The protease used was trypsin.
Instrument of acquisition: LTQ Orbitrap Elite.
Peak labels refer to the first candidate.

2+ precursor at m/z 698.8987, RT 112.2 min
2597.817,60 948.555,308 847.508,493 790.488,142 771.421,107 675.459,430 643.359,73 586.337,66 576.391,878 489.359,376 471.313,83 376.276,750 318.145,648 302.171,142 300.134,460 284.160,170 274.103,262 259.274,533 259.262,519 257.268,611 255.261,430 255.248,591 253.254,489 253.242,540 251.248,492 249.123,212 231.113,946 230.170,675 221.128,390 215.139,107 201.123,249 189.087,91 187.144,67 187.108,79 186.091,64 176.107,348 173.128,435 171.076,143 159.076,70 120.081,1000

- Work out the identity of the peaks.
  376.276 (y1), 489.359 (y2), 576.391 (y3), 675.459 (y4), 790.488 (y5), 847.508 (y6), 948.555 (y7), 249.123 (b2), 231.113 (b2-H2O), 318.145 (b3-H2O), 221.128 (a2), 159.076 (internal TG), 171.076 (internal TS-H2O), 173.128 (internal SL-CO), 187.108 (internal VS), 187.144 (internal LT-CO), 189.087 (internal TS), 201.123 (internal SL), 215.139 (internal LT), 274.103 (internal TGD), 284.160 (internal TSL-H2O), 302.171 (internal TSL), 120.081 (immonium F), 230.170 (intact tag)

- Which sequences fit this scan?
  FTSLTGDVSLK(+229.16) - 99%

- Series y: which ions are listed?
  y1, y2, y3, y4, y5, y6 and y7.

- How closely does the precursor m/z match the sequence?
  With a calculated m/z of 698.8979, the error comes to +1.2 ppm.

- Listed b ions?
  b2.